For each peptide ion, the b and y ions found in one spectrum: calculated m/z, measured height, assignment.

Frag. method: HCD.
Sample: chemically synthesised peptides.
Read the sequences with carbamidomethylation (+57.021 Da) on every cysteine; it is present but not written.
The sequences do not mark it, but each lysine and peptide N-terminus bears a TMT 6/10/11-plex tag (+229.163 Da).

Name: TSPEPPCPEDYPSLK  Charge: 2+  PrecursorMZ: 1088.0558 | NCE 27
331.218	14	b1
376.276	25	y1
418.250	36	b2
489.360	4	y2
576.392	1	y3
644.345	100	b4
673.445	33	y4
741.398	6	b5
766.387	40	y11^2
836.508	51	y5
879.435	4	y13^2
922.951	4	y14^2
951.535	5	y6
998.481	9	b7
1177.630	12	y8
1224.577	2	b9
1337.661	1	y9
1339.604	14	b10
1434.714	2	y10
1502.667	3	b11
1531.766	13	y11

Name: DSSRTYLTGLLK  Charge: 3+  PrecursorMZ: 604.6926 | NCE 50
245.184	1	y2^2
338.185	24	b4^2
345.197	72	b1
376.276	100	y1
388.709	5	b5^2
432.229	40	b2
470.240	6	b6^2
489.360	56	y2
519.261	43	b3
526.782	6	b7^2
577.306	2	b8^2
602.444	9	y3
605.817	11	b9^2
659.465	24	y4
662.359	2	b10^2
675.362	6	b4
760.513	13	y5
776.410	4	b5
873.597	4	y6
939.473	5	b6
1052.557	3	b7
1210.627	7	b9

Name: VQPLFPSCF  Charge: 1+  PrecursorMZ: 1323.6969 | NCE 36
326.117	14	y2
329.239	61	b1
413.149	4	y3
457.297	100	b2
510.202	17	y4
554.350	23	b3
657.270	5	y5
667.434	43	b4
814.502	12	b5
867.407	1	y7

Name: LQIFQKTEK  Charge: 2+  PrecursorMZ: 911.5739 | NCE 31
343.254	74	b1
376.276	78	y1
471.313	87	b2
482.316	6	y4^2
505.318	25	y2
546.345	12	y5^2
584.397	65	b3
606.366	39	y3
619.879	26	y6^2
659.418	8	b7^2
676.421	18	y7^2
723.940	30	b8^2
731.465	38	b4
740.450	55	y8^2
859.524	33	b5
963.624	43	y4
1091.682	38	y5
1216.782	31	b6
1238.751	100	y6
1317.829	18	b7
1351.835	38	y7
1446.872	39	b8
1479.894	45	y8

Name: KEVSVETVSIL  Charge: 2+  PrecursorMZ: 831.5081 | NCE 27
245.186	3	y2
332.218	2	y3
431.286	1	y4
501.323	3	b5^2
532.334	1	y5
565.845	10	b6^2
616.369	32	b7^2
665.903	66	b8^2
709.419	100	b9^2
716.471	2	b2
765.961	40	b10^2
815.539	1	b3
902.571	1	b4
1001.640	2	b5
1130.682	2	b6
1231.730	2	b7
1330.798	5	b8
1417.830	2	b9

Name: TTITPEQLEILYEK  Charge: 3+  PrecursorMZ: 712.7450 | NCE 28
334.694	2	y3^2
376.276	34	y1
391.237	1	y4^2
447.779	1	y5^2
505.318	54	y2
545.350	12	b3
646.397	64	b4
668.382	100	y3
781.466	45	y4
872.493	12	b6
894.550	13	y5
1000.551	26	b7
1023.592	7	y6
1113.635	5	b8
1136.676	2	y7
1242.678	13	b9
1355.762	3	b10

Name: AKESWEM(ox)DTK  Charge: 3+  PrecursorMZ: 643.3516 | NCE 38
301.207	13	b1
329.736	12	b2^2
376.276	38	y1
394.258	50	b3^2
437.774	50	b4^2
477.323	100	y2
530.813	46	b5^2
592.350	30	y3
595.335	92	b6^2
658.465	2	b2
668.852	4	b7^2
726.366	12	b8^2
739.386	8	y4
776.890	4	b9^2
787.508	4	b3
814.424	1	y9^2
874.540	6	b4
1054.508	1	y6
1060.619	3	b5
1189.662	3	b6

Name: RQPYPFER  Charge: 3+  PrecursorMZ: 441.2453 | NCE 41
175.119	84	y1
193.639	32	b1^2
226.119	8	y3^2
257.669	20	b2^2
274.645	6	y4^2
304.162	10	y2
306.195	18	b3^2
386.271	38	b1
387.727	38	b4^2
436.253	21	b5^2
451.230	23	y3
509.787	6	b6^2
514.330	3	b2
548.283	100	y4
574.309	3	b7^2
711.346	9	y5
774.446	4	b4
808.399	20	y6
936.457	2	y7

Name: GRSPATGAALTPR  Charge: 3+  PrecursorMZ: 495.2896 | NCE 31
175.119	35	y1
222.150	32	b2^2
243.655	2	y4^2
265.666	45	b3^2
272.172	22	y2
279.174	2	y5^2
287.192	1	b1
314.692	2	y6^2
349.711	14	b5^2
373.219	21	y3
393.727	2	y8^2
400.235	14	b6^2
428.746	11	b7^2
464.264	27	b8^2
477.772	4	y10^2
486.303	35	y4
499.783	68	b9^2
521.288	1	y11^2
556.325	77	b10^2
557.341	48	y5
606.849	100	b11^2
628.378	22	y6
655.375	11	b12^2
685.399	51	y7
698.415	3	b5
786.447	37	y8
857.484	7	y9
927.521	2	b8
954.537	34	y10
998.558	9	b9
1041.569	6	y11
1111.642	2	b10

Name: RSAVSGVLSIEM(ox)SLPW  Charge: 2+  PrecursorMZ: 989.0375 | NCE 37
205.097	13	y1
302.150	100	y2
386.271	3	b1
415.234	3	y3
500.311	12	b8^2
543.827	31	b9^2
544.340	13	b3
600.369	11	b10^2
643.409	4	b4
664.890	55	b11^2
738.408	24	b12^2
781.924	16	b13^2
886.531	6	b7
999.615	8	b8
1086.647	5	b9
1328.774	9	b11